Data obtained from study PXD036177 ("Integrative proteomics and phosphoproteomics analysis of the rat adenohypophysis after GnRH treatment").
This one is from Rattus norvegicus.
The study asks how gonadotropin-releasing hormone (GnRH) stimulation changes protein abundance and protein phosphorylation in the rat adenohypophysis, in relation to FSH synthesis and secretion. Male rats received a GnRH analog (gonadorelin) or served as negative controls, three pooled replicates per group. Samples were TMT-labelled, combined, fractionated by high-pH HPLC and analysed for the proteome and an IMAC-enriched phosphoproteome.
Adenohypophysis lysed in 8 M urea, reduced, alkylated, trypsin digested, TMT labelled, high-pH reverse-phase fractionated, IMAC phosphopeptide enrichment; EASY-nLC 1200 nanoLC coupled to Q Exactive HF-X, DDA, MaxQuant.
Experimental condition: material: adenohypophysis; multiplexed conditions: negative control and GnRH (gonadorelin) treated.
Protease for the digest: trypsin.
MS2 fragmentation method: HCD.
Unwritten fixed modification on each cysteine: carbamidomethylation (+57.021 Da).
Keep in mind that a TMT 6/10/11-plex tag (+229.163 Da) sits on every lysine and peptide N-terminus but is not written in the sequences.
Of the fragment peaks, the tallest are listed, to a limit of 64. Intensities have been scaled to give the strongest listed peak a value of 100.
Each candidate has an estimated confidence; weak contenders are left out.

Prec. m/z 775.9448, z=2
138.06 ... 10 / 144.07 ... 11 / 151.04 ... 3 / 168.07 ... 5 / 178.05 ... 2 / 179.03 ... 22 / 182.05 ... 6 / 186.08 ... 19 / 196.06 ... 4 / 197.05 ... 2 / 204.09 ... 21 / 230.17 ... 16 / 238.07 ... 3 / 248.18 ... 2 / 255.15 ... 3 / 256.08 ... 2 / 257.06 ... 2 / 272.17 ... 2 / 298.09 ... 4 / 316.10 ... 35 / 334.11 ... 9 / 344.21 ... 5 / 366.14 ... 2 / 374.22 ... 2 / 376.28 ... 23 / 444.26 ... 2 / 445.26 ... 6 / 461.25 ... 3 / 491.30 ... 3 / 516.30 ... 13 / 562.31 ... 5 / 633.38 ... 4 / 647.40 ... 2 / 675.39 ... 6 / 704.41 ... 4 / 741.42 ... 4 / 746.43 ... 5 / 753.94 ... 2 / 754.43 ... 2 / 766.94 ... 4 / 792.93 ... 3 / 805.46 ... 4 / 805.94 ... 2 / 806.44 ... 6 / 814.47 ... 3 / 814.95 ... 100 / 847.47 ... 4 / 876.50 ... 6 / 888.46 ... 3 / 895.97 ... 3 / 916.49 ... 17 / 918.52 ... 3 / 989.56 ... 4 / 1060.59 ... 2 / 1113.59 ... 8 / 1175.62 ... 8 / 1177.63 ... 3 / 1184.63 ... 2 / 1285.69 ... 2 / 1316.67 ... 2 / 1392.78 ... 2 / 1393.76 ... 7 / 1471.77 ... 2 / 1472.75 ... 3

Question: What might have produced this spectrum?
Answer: GSSTIATAAADK
Confidence: 0.99

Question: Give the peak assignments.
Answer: 376.28 = y1 +K, 491.30 = y2 +D, 633.38 = y4 +AA, 704.41 = y5 +A, 805.46 = y6 +T, 876.50 = y7 +A, 374.22 = b2 +GS, 461.25 = b3 +S, 562.31 = b4 +T, 675.39 = b5 +I, 746.43 = b6 +A, 847.47 = b7 +T, 918.52 = b8 +A, 1060.59 = b10 +AA, 1175.62 = b11 +D, 647.40 = a5, 766.94 = precursor-H2O^2, 230.17 = cleaved tag